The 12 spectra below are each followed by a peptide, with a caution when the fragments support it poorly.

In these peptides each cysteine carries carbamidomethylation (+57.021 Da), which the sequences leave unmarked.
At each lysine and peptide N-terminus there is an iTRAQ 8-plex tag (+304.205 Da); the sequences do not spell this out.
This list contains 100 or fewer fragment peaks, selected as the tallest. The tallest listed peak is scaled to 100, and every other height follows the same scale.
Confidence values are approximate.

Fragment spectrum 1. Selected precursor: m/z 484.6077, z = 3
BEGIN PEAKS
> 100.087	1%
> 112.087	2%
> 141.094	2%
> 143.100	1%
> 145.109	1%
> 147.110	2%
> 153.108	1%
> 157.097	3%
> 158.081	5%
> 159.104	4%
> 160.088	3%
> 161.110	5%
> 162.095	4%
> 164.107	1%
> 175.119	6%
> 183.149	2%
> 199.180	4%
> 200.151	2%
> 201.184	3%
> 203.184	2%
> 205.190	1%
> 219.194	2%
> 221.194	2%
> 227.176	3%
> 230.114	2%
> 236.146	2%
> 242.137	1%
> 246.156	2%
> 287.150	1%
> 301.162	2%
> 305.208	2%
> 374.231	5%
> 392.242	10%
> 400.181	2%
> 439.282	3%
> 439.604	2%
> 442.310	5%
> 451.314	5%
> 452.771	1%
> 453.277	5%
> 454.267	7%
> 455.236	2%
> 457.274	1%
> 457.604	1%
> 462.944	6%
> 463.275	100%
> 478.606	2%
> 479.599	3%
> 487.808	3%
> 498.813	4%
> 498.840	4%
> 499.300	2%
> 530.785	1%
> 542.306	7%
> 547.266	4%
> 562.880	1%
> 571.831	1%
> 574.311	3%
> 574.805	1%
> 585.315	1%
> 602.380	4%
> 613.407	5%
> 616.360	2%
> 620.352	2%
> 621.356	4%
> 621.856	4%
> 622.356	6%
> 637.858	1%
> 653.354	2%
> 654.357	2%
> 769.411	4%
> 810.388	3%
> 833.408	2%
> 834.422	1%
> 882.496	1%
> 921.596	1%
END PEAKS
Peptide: SPIFRPGM[Oxidation]AR [tentative, 60%]; something else [tentative, 40%]
Precursor neutral mass: 1450.801 Da
Marked peaks:
immonium R-NH3 112.087
y1 175.119
y2 246.156
b1 392.242
b5^2 453.277
prec-CH4SO^3 463.275
prec-H2O^3 478.606
y9^2 530.785
y5 547.266
b3 602.380
y7-NH3 833.408

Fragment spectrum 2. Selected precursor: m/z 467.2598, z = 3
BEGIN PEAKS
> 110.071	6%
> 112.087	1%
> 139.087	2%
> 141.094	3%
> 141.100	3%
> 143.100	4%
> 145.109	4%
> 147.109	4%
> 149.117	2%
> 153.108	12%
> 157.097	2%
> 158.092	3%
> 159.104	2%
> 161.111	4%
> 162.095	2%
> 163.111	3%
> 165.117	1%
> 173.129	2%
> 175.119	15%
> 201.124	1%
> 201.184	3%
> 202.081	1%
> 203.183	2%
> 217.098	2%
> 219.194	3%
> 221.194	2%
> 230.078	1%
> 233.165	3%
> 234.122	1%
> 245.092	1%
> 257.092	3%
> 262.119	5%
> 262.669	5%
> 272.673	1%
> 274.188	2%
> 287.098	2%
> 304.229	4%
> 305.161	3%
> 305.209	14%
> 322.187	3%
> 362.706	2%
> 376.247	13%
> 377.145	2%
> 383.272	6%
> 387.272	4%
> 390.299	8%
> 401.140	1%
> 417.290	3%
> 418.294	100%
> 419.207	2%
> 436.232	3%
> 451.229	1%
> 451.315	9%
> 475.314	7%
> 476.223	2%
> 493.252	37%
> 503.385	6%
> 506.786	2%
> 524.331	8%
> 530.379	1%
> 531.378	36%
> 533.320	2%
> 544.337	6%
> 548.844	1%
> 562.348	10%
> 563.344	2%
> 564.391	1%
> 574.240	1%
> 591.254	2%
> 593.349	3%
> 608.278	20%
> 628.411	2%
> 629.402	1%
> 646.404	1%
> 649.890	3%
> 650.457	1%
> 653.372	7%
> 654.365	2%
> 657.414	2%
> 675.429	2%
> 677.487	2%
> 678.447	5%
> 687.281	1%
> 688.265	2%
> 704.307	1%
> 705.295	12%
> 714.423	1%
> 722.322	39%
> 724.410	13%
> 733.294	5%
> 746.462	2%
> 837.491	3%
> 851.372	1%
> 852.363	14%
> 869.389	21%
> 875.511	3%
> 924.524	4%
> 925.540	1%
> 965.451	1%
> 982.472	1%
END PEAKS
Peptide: LIFNDGNFR [firm, 99%]
Theoretical neutral mass: 1398.7563 Da
Precursor neutral mass: 1398.758 Da
Marked peaks:
immonium R-NH3 112.087
y1-NH3 158.092
y1 175.119
internal ND-CO 202.081
internal ND 230.078
internal FN-CO 234.122
internal FN 262.119
internal NDG 287.098
y2-NH3 305.161
y2 322.187
internal FND 377.145
a1 390.299
internal NDGN 401.140
b1 418.294
y3-NH3 419.207
y3 436.232
y4-NH3 476.223
y4 493.252
a2 503.385
b2 531.378
y5-NH3 591.254
y5 608.278
a3 650.457
b3 678.447
y6-H2O 704.307
y6-NH3 705.295
y6 722.322
y7-H2O 851.372
y7-NH3 852.363
y7 869.389
y8-NH3 965.451
y8 982.472

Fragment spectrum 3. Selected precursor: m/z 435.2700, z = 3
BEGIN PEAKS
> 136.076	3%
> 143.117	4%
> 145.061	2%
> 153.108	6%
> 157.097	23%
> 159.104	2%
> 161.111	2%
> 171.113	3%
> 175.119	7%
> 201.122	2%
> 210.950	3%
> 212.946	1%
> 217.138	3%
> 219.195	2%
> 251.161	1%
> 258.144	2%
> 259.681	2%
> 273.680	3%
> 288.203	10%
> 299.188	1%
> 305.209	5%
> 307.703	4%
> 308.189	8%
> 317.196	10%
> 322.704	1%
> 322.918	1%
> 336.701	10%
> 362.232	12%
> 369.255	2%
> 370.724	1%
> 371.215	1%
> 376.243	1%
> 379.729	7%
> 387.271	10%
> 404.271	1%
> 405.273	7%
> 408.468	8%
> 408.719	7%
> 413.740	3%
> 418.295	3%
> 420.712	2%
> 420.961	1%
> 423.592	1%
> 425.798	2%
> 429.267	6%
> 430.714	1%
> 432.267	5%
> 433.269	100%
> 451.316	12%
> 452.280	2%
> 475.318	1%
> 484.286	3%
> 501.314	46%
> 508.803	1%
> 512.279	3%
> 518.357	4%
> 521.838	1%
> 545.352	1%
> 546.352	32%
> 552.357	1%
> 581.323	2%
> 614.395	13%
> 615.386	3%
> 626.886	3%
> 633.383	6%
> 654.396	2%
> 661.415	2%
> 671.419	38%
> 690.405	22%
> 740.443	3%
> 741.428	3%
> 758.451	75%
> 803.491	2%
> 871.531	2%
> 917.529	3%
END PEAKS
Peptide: no confident match
Precursor neutral mass: 1302.788 Da

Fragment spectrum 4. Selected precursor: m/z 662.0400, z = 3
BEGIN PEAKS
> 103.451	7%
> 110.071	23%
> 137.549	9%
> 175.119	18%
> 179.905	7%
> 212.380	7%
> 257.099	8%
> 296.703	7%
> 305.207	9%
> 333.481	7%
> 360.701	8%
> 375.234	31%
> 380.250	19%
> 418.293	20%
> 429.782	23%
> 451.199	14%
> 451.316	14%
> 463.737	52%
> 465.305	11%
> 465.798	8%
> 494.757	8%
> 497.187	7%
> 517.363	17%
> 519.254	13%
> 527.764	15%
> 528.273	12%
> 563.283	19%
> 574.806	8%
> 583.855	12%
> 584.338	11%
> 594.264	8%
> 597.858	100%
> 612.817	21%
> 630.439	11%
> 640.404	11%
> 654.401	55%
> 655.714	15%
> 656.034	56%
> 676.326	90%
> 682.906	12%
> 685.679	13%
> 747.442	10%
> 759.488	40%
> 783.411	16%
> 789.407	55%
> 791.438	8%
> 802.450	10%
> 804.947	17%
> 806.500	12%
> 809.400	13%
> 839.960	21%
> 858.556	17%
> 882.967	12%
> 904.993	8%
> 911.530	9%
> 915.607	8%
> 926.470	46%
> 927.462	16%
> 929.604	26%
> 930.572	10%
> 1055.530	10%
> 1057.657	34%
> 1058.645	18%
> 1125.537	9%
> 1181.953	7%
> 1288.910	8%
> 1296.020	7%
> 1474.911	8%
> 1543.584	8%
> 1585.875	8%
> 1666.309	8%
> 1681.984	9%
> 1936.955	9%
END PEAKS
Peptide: no reliable match
Precursor neutral mass: 1983.098 Da

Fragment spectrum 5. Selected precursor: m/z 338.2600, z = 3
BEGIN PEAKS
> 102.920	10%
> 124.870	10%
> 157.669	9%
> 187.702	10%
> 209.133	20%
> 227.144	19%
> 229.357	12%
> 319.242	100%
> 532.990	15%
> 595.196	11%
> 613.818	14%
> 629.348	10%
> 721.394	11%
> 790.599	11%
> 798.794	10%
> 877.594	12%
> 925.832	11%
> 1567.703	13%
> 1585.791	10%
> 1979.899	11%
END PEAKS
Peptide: unidentified
Precursor neutral mass: 1011.758 Da

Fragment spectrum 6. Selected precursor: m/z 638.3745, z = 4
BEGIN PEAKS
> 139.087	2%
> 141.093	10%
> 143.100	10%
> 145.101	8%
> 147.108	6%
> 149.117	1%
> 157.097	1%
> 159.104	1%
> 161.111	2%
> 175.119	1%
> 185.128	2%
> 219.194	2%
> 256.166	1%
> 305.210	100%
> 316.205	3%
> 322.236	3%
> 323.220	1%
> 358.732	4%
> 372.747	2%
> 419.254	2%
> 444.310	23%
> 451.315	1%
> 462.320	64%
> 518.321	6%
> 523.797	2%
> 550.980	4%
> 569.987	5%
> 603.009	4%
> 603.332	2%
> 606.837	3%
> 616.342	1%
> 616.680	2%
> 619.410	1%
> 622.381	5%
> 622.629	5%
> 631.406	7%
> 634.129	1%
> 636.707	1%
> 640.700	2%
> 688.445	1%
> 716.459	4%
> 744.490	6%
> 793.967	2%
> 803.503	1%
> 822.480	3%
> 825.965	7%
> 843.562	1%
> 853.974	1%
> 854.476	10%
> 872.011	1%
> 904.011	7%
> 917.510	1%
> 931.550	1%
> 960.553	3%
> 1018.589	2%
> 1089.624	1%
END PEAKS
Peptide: NVLLVGPTGVGKTEVM[Oxidation]RR [fair, 80%]; something else [speculative, 20%]
Precursor neutral mass: 2549.469 Da
Marked peaks:
y1 175.119
cleaved tag 305.210
b1 419.254
b2 518.321
y12^3 550.980
y13^3 569.987
y14^3 603.009
prec-CH4SO^4 622.381
prec-CH4SO^4 13C 622.629
b3 631.406
prec-NH3^4 634.129
y15^3 640.700
b4 744.490
y12-CH4SO^2 793.967
y13-CH4SO^2 822.480
y12^2 825.965
b5 843.562
y13^2 854.476
y14-CH4SO^2 872.011
y14^2 904.011
y15^2 960.553

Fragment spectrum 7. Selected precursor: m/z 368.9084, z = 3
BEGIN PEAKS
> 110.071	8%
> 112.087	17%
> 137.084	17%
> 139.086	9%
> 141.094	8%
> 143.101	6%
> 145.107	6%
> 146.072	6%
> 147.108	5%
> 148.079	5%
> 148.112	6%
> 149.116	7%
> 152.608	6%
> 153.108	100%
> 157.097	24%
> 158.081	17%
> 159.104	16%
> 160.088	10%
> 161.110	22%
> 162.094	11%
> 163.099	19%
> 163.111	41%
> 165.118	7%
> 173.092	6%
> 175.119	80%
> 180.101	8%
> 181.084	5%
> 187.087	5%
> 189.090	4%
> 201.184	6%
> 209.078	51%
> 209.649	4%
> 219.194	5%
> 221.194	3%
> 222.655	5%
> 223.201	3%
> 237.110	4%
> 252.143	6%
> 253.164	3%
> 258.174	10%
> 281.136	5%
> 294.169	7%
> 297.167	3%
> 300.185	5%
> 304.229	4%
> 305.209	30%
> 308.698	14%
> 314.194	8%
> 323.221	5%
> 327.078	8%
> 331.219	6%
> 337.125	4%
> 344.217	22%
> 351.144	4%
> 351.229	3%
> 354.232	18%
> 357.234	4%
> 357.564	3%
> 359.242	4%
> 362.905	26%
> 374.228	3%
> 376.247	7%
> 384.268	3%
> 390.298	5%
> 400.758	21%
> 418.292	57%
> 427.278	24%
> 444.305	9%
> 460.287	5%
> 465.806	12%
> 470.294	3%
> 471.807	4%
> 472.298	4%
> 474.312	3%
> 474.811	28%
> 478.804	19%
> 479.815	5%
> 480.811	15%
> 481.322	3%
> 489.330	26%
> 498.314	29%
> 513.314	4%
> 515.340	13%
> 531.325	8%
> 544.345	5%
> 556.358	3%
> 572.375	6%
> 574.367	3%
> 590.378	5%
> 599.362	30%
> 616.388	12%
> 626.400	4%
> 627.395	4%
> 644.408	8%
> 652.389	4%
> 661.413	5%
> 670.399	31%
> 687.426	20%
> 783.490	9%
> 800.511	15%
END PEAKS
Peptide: no reliable match
Precursor neutral mass: 1103.703 Da

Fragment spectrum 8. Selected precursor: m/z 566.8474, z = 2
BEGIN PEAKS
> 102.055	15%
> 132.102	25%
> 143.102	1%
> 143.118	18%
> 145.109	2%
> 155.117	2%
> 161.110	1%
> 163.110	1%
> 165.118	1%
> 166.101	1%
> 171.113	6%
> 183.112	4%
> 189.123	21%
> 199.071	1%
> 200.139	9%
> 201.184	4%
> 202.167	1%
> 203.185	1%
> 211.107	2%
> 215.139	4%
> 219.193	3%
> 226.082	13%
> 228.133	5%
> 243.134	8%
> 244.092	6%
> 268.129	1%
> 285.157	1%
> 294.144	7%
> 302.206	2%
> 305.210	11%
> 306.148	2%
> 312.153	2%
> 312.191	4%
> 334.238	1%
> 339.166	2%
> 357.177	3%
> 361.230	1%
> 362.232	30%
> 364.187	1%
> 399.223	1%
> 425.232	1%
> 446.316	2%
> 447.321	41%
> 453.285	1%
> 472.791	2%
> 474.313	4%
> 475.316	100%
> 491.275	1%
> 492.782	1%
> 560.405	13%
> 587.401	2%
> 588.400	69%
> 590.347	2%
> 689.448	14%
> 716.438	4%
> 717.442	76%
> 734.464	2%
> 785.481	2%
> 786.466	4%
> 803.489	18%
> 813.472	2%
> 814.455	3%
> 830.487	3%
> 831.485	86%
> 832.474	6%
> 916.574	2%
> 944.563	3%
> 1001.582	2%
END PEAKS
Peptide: GILENLGL [good, 95%]
Theoretical neutral mass: 1131.6806 Da
Precursor neutral mass: 1131.680 Da
Marked peaks:
immonium E 102.055
y1 132.102
y2-H2O 171.113
y2 189.123
internal NL-CO 200.139
internal LE-CO 215.139
internal EN-H2O 226.082
internal NL 228.133
internal LE 243.134
internal EN 244.092
internal NLG 285.157
y3 302.206
cleaved tag 305.210
a1 334.238
internal LEN-H2O 339.166
internal LEN 357.177
b1 362.232
y4-NH3 399.223
a2 447.321
b2 475.316
a3 560.405
b3 588.400
a4 689.448
b4 717.442
a5 803.489
b5-H2O 813.472
b5-NH3 814.455
b5 831.485
a6 916.574
b6 944.563
b7 1001.582

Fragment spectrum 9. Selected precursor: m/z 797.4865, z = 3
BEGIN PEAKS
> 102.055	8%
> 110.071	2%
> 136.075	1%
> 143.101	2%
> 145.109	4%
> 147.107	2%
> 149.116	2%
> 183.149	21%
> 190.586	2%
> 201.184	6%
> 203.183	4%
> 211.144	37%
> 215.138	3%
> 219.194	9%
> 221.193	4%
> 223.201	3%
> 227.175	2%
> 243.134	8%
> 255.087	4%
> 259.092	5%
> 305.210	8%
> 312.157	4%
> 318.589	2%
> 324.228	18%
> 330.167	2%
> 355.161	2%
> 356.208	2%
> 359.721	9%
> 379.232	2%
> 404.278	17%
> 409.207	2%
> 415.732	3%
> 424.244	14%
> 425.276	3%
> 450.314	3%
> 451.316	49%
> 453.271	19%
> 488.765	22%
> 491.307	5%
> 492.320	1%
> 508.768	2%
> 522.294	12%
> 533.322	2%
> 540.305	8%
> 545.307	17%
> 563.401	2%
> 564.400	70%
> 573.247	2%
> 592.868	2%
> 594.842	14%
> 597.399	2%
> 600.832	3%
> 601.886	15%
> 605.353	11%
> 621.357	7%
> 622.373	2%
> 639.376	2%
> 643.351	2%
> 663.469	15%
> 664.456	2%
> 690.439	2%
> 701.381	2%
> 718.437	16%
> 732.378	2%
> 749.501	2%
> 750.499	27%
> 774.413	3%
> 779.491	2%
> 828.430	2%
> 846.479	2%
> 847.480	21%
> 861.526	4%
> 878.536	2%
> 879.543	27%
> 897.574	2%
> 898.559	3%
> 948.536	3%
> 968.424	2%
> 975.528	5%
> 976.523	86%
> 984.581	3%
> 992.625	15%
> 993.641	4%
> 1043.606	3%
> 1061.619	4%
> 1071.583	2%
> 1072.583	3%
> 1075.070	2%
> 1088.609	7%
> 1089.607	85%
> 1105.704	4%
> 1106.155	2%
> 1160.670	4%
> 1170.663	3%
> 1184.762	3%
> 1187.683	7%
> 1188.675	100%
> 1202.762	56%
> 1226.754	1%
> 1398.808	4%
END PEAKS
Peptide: unidentified
Precursor neutral mass: 2389.438 Da

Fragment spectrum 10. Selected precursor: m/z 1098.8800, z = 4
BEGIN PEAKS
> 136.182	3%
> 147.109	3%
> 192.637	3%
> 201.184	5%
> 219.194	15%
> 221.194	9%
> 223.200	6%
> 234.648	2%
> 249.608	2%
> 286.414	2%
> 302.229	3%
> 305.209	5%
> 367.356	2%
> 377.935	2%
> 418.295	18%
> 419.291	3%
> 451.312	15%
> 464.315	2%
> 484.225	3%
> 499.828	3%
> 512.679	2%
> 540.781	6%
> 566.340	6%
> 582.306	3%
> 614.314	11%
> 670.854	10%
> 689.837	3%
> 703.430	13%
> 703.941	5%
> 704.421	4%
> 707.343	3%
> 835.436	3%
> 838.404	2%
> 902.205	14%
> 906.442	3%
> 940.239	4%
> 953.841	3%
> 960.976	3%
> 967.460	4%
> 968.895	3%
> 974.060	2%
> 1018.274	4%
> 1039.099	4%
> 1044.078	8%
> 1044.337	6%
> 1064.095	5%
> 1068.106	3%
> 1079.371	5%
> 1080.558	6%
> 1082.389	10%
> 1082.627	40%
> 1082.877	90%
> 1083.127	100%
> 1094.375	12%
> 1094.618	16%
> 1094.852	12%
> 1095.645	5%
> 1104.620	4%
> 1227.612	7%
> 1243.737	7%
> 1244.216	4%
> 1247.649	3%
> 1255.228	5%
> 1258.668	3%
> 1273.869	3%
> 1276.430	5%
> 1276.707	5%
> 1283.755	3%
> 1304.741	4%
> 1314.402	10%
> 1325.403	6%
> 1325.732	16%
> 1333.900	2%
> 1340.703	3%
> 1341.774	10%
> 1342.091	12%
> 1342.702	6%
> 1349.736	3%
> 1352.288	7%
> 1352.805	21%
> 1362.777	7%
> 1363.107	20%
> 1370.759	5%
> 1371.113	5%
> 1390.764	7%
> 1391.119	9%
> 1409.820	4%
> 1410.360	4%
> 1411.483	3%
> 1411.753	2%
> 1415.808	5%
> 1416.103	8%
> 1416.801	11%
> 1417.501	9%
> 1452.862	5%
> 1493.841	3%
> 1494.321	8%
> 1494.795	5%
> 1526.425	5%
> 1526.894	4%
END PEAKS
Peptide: no reliable match
Precursor neutral mass: 4391.491 Da

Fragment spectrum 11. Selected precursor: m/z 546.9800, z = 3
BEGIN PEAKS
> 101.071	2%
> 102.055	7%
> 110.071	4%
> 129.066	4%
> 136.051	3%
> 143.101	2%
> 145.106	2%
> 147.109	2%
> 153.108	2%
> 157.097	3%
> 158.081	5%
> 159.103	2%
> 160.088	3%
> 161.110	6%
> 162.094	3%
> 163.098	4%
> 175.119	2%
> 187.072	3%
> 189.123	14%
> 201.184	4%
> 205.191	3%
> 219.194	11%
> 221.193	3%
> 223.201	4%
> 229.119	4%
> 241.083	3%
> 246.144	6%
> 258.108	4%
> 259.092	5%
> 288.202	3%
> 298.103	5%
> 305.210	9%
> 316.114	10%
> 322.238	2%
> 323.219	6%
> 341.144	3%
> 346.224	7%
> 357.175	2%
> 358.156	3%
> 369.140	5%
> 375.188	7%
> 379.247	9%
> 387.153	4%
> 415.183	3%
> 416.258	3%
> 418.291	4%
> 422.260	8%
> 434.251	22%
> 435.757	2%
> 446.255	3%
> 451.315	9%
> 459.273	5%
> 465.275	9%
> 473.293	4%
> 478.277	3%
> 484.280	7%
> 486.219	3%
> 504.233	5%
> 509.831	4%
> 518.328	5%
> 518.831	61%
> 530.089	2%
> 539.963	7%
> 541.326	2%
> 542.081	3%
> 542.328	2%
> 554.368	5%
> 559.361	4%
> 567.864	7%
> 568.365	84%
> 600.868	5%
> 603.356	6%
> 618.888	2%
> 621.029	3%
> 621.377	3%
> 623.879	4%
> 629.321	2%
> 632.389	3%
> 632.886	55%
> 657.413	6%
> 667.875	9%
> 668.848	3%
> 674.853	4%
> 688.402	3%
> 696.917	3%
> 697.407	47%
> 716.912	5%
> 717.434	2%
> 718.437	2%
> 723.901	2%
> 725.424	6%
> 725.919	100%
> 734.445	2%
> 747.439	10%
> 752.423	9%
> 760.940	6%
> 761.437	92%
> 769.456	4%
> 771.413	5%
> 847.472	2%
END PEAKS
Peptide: EIGKVEEGAV [good, 85%]; something else [speculative, 15%]
Theoretical neutral mass: 1637.9450 Da
Precursor neutral mass: 1637.918 Da
Marked peaks:
internal GA-CO 101.071
immonium E 102.055
internal GA 129.066
internal EG 187.072
y2 189.123
internal VE 229.119
internal EE-H2O 241.083
y3 246.144
internal EGA 258.108
internal EE 259.092
internal EEG-H2O 298.103
cleaved tag 305.210
internal EEG 316.114
y4-H2O 357.175
y4 375.188
internal VEEG 415.183
b1 434.251
y5-H2O 486.219
y5 504.233
b4-H2O^2 509.831
b4^2 518.831
b5-H2O^2 559.361
b5^2 568.365
y9^2 603.356
b6-H2O^2 623.879
b6^2 632.886
b7-H2O^2 688.402
b7^2 697.407
b8-H2O^2 716.912
internal GKVE 718.437
b8^2 725.919
b9-H2O^2 752.423
b9^2 761.437

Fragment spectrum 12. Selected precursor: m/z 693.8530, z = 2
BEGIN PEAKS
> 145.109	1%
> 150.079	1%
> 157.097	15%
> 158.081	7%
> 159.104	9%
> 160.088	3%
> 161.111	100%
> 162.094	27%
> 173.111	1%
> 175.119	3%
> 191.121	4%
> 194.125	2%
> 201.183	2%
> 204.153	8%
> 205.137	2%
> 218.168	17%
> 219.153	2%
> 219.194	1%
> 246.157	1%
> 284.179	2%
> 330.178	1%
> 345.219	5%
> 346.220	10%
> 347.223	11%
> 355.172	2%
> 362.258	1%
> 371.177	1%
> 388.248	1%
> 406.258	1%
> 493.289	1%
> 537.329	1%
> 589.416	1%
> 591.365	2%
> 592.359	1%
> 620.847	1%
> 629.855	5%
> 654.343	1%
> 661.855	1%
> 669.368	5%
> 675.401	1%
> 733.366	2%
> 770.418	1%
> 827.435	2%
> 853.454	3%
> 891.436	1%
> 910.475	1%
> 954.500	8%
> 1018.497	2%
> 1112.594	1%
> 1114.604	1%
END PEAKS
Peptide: TM[Oxidation]TPAAM[Oxidation]TAR [tentative, 60%]; something else [tentative, 40%]
Precursor neutral mass: 1385.691 Da
Marked peaks:
y1 175.119
y2 246.157
y3-NH3 330.178
b1 406.258
b3 654.343
prec-CH4SO^2 661.855
y7-CH4SO 669.368
y7 733.366
y8-CH4SO 770.418

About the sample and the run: Taxon: Phaeodactylum tricornutum. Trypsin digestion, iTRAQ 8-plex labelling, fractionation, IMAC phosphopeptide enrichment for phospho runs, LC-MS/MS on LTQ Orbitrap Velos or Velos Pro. Digestion of the proteins employed trypsin. Data acquired on LTQ Orbitrap Velos.